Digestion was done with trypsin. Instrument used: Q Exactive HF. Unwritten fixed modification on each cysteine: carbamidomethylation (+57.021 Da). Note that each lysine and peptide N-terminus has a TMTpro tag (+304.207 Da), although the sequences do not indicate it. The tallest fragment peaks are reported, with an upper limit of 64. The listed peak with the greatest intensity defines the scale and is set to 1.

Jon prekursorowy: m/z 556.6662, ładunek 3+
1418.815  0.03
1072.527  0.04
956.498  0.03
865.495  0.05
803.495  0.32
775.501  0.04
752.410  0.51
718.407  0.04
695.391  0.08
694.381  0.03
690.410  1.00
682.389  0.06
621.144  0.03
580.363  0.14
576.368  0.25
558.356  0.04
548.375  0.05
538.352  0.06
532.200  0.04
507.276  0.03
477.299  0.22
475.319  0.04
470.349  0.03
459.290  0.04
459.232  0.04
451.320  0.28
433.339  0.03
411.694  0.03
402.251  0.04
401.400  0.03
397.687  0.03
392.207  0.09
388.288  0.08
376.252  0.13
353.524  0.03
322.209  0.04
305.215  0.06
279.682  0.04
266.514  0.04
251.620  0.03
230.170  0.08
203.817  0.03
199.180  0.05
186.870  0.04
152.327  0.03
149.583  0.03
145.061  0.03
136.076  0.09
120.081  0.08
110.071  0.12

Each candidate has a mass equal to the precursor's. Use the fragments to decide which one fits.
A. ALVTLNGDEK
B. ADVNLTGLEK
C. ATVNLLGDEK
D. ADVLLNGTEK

C = ATVNLLGDEK.

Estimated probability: 0.99
Fragment matches: intact tag at 305.22; b1 at 376.25; y1 at 451.32; b2-H2O at 459.29; b2 at 477.30; a3 at 548.38; b3-H2O at 558.36; b3 at 576.37; y2 at 580.36; b4 at 690.41; y3 at 695.39; y4 at 752.41; a5 at 775.50; b5 at 803.50; y5 at 865.50